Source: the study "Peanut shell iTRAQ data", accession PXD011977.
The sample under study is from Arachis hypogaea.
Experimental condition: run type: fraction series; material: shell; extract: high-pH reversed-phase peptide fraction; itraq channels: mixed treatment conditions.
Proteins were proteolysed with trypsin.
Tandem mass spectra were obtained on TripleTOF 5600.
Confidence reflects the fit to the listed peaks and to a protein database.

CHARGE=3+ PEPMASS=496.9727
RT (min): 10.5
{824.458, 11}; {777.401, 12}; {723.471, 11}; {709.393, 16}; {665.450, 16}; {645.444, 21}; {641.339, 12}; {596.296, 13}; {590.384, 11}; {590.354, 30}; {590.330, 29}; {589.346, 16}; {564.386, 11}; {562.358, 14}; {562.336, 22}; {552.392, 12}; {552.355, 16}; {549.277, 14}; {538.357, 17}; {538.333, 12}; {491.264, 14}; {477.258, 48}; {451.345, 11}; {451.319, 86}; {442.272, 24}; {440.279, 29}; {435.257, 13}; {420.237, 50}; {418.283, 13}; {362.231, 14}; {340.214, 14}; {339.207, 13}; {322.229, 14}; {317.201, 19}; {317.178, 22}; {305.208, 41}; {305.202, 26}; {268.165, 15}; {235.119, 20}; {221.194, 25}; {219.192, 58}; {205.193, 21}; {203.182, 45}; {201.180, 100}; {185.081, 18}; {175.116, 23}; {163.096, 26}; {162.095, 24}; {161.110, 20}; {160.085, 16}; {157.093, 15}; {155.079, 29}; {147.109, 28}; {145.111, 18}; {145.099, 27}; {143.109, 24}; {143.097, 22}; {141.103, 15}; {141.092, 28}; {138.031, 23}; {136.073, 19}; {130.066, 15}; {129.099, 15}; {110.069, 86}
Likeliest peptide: (itraq8)-DGIPHLTK(itraq8)
Chance of being right: 99%
PTMs: an iTRAQ 8-plex tag on the N-terminus and an iTRAQ 8-plex tag on K8 | Precursor mass error: +2.8 ppm | Intensity explained: 24% | Bonds covered: 6 of 7 | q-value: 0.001
Labelled peaks:
immonium H	110.069
internal-GIP	268.165
b1	420.237
y1	451.319
b2	477.258
y2	552.355
a3	562.358
b3	590.354
y3	665.450
b5	824.458